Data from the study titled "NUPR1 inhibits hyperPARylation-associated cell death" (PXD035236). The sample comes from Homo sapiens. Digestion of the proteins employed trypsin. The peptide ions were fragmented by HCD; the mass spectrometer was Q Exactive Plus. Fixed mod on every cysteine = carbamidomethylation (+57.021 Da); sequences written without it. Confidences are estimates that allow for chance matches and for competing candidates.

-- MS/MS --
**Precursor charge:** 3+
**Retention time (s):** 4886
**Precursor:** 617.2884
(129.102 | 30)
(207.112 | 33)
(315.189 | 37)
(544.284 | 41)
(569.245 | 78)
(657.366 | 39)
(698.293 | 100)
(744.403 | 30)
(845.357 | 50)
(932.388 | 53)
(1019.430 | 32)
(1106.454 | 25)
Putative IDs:
#1 APSDTTNGTSSSKGTSHSK [0.60]
Ions assigned: {"932.388": "b_10", "845.357": "b_9", "1019.430": "b_11", "129.102": "y_1-H2O", "744.403": "y_7", "1106.454": "b_12"}